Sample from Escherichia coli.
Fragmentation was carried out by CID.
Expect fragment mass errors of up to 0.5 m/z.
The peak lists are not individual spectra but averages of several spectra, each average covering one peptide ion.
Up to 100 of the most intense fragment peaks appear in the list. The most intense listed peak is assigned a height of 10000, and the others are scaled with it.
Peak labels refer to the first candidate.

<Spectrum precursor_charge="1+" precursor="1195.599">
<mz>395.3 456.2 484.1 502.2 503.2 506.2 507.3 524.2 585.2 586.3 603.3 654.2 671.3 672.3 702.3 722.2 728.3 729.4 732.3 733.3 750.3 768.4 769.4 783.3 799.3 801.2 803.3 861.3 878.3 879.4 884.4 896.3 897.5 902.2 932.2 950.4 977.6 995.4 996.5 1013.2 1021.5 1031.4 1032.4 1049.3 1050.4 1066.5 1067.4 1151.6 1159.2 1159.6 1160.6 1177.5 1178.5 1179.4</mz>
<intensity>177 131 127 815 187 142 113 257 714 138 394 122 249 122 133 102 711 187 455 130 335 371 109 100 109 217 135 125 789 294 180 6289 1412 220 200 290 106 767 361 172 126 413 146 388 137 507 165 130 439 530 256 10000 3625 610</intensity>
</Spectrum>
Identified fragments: 671.3: y5 | 728.3: y6 +G | 896.3: y8 +PA | 1066.5: y10 +AV | 1031.4: b10-H2O | 1177.5: p-H2O | 729.4: y6 13C | 1067.4: y10 13C
Leading candidate: EAVPAGFETFK 99%
Modifications: none
Molecular formula: C56H82N12O17
Calculated mass: 1194.5921 Da
Intensity explained: 52%
Cleavages seen: 4 of 10
Protein: Cytosol non-specific dipeptidase (pepD, P15288)
Organism: Escherichia coli